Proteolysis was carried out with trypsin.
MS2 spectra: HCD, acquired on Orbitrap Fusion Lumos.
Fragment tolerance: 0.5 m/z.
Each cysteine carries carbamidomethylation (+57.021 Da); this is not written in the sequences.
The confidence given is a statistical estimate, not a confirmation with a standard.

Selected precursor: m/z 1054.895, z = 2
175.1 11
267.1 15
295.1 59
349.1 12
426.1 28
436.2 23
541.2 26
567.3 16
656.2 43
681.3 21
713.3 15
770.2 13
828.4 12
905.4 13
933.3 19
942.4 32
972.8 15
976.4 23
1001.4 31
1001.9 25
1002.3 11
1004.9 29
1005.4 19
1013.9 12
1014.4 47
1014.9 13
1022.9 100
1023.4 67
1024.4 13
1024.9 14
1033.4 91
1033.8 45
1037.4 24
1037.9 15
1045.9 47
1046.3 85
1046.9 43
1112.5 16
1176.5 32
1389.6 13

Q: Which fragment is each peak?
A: 175.1 is y1 +R | 349.1 is y3 +SS | 436.2 is y4 +S | 567.3 is y5 +M | 681.3 is y6 +N | 828.4 is y7 +F | 942.4 is y8 +N | 1176.5 is y10 +SM[+15.9949] | 976.4 is y17++ | 1004.9 is y18++ +G | 295.1 is b3 +[+43.0058]-GGH | 426.1 is b4 +M | 541.2 is b5 +D | 656.2 is b6 +D | 713.3 is b7 +G | 770.2 is b8 +G | 933.3 is b9 +Y | 267.1 is a3 | 1046.3 is prec-H2O++

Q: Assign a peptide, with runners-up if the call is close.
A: [+43.0058]-GGHMDDGGYSM[+15.9949]NFNMSSSR
P(correct): 85%

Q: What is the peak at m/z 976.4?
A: Peak m/z 976.4 -> y17++: the last 17 residues (HMDDGGYSMNFNMSSSR), charge 2+.

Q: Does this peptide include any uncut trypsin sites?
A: None present.

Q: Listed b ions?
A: b3, b4, b5, b6, b7, b8 and b9.

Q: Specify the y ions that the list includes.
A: y1, y3, y4, y5, y6, y7, y8, y10, y17 and y18.